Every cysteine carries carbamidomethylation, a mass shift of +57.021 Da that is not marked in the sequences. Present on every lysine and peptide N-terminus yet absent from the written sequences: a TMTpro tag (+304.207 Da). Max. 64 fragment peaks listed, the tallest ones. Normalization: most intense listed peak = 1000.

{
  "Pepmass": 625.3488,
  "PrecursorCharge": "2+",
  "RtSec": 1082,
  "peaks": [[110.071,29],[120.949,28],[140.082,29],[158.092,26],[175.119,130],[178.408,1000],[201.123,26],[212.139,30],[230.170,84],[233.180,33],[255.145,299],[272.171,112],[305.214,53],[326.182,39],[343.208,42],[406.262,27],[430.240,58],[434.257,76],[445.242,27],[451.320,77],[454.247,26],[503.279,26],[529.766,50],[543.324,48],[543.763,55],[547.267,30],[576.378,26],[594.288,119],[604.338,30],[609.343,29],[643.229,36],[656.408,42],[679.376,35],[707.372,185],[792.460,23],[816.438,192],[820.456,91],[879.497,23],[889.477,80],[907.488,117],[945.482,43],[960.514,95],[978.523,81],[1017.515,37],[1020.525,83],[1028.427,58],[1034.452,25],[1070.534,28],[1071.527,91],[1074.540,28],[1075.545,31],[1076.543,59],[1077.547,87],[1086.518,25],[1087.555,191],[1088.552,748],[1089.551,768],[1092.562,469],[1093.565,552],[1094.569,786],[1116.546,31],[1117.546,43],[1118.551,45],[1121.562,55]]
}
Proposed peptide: ECLLSAPR - firm, 99%
Mods: only the fixed ones | Monoisotopic mass: 1248.6821 Da | Explained intensity: 25% | Cleavages seen: 7 of 7 | Protein: Condensin-2 complex subunit G2 (NCAPG2, Q86XI2) | Residues: 775-782 | Stretches of unproven order: none
Fragment matches: y1-NH3 (158.092) | y1 (175.119) | y2-NH3 (255.145) | y2 (272.171) | cleaved tag (305.214) | y3-NH3 (326.182) | y3 (343.208) | a1 (406.262) | y4 (430.240) | b1 (434.257) | y5 (543.324) | b2 (594.288) | y6 (656.408) | a3 (679.376) | b3 (707.372) | a4 (792.460) | y7 (816.438) | b4 (820.456) | a5 (879.497) | b5-H2O (889.477) | b5 (907.488) | b6-H2O (960.514) | b6 (978.523)

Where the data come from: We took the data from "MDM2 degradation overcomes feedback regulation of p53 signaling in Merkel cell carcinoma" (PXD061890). Organism of origin: Homo sapiens. The peptides result from digestion with trypsin. Which instrument and fragmentation? Orbitrap Fusion Lumos and HCD.